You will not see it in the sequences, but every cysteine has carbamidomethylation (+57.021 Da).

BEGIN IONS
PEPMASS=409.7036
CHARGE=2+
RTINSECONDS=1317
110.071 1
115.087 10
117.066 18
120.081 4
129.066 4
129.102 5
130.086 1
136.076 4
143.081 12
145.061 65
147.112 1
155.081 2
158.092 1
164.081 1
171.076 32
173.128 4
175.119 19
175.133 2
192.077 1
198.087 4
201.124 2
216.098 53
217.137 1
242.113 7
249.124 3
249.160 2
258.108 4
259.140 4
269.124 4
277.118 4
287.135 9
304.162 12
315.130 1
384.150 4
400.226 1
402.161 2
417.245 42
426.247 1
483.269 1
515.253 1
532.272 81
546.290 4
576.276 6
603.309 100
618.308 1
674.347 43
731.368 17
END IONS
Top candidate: SGAADLER
Probability: 99%
Mods: none
Formula: C32H55N11O14
Calculated monoisotopic mass: 817.3930 Da
Explained intensity: 85%
Cleavages seen: 7 of 7
Order not shown by the fragments: none
Peak annotations:
* 115.087 = int(AA-CO)
* 117.066 = a2
* 129.066 = int(GA)
* 143.081 = int(AA)
* 145.061 = b2
* 158.092 = y1-NH3
* 175.119 = y1
* 198.087 = b3-H2O
* 216.098 = b3
* 258.108 = int(AAD)
* 259.140 = a4
* 269.124 = b4-H2O
* 287.135 = b4
* 304.162 = y2
* 315.130 = int(GAAD)
* 384.150 = b5-H2O
* 402.161 = b5
* 417.245 = y3
* 532.272 = y4
* 603.309 = y5
* 674.347 = y6
* 731.368 = y7

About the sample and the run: The sample was prepared from Homo sapiens. Fragment ions were generated by HCD.